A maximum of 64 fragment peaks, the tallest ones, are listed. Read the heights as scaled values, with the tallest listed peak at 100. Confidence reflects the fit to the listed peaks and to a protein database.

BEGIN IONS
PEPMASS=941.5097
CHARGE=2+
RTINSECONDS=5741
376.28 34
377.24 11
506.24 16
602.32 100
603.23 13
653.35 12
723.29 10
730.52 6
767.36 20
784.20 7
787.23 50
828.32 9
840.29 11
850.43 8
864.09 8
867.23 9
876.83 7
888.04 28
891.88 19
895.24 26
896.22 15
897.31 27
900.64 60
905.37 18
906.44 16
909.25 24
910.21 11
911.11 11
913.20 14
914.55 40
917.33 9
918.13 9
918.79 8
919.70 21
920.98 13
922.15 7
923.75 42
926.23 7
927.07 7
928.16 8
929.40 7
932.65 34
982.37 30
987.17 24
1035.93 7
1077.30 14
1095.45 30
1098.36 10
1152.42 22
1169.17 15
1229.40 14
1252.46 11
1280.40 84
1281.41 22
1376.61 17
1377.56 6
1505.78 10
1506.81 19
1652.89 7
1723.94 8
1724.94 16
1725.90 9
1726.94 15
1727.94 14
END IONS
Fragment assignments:
376.28	y1 +K[TMT6plex]
602.32	y3 +PE
730.52	y4 +Q
787.23	y5 +G
900.64	y6 +L
1229.40	y9 +NQS
1376.61	y10 +F
1505.78	y11 +E
506.24	b2 +[TMT6plex]-FE
653.35	b3 +F
767.36	b4 +N
895.24	b5 +Q
982.37	b6 +S
1095.45	b7 +L
1152.42	b8 +G
1280.40	b9 +Q
1506.81	b11 +PE
1077.30	b7-H2O
867.23	a5
932.65	parent-H2O++
603.23	y3 M+1
896.22	b5 M+1
1281.41	b9 M+1
Likeliest peptide: [TMT6plex]-FEFNQSLGQPEK[TMT6plex]
Probability: 99%
Modifications: a TMT 6/10/11-plex tag on the N-terminus and a TMT 6/10/11-plex tag on K12
Chemical formula: C80[13C]8H134N18[15N]2O25
Theoretical neutral mass: 1881.0038 Da
Share of listed intensity explained: 54%
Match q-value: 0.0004
Source protein: Ubiquitin carboxyl-terminal hydrolase 28 (USP28, Q96RU2)
Taxon: Homo sapiens
Precursor neutral mass: 1881.005 Da
Residues the ladder does not order: P10-E11

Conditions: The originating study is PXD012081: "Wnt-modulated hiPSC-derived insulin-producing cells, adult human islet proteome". The biological material was derived from Homo sapiens. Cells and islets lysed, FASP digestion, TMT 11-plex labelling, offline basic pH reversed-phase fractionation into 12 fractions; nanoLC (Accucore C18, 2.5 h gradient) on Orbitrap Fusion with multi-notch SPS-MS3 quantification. The sample: run type: fraction series; material: hiPSC-derived pancreatic endocrine cells and adult pancreatic islets (mixed in TMT pool); extract: basic pH reversed-phase peptide fraction. Proteolysis: trypsin. Instrument: Orbitrap Fusion; fragmentation: CID. Fragment m/z values are accurate only to about 0.5.